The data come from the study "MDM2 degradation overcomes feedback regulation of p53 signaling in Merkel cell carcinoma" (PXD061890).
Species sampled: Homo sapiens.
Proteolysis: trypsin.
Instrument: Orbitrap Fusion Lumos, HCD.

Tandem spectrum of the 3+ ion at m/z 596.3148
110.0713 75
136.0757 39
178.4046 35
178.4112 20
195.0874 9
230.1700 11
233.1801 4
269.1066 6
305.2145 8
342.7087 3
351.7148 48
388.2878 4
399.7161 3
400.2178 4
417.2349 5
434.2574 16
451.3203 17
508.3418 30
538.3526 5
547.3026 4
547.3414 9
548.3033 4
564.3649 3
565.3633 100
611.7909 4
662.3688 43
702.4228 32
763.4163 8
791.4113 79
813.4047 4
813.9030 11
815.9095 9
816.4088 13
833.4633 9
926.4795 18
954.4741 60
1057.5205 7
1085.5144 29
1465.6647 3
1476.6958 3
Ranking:
#1 [TMTpro]-ELDEYMHGGK[TMTpro]	99%
Modified residues: a TMTpro tag on the N-terminus and a TMTpro tag on K10; Formula: C66[13C]14H125N15[15N]4O24S; Theoretical neutral mass: 1785.9217 Da; Precursor mass error: +0.5 ppm; Explained intensity: 82%; Backbone bonds with an ion: 9 of 9; Taxon: Homo sapiens; Stretches of unproven order: none
Fragment assignments:
451.32 y1
508.34 y2
565.36 y3
702.42 y4
351.71 y4^2+
833.46 y5
417.23 y5^2+
434.26 b1
547.34 b2
662.37 b3
791.41 b4
954.47 b5
1085.51 b6
611.79 b7^2+
763.42 a4
926.48 a5
1057.52 a6
195.09 HG internal
269.11 MH internal
110.07 immonium H
136.08 immonium Y
305.21 cleaved tag